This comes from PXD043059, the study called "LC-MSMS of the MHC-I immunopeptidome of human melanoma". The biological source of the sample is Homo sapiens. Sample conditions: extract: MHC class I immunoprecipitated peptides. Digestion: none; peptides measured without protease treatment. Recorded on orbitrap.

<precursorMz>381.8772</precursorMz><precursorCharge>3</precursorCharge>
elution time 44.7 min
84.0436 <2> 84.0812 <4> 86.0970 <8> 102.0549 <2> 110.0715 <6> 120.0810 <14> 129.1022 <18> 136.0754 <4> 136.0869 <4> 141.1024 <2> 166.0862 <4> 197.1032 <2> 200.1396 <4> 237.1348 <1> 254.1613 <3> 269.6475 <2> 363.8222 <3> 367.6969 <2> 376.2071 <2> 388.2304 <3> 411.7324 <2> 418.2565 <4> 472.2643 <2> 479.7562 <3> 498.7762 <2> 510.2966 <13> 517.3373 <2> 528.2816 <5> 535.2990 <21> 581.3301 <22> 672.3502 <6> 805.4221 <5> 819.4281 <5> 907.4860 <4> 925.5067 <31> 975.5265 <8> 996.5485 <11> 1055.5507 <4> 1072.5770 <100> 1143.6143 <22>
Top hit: APRFHGRVGF (confidence 0.99)
Molecular formula: C53H78N18O11
From protein: Immunoglobulin superfamily member 11 (IGSF11, Q5DX21)
Order taken from the database: G6-R7, V8-G9
Identified fragments:
  1072.58 y9
  1143.61 precursor
  535.30 y5
  120.08 immonium F
  975.53 y8
  672.35 y6
  110.07 immonium H
  528.28 y9-NH3++
  805.42 b7-NH3
  819.43 y7
  166.09 y1
  1055.55 y9-NH3
  254.16 PR internal
  479.76 y8-NH3++
  376.21 precursor-NH3+++
  411.73 b7++
  472.26 b4
  141.10 a2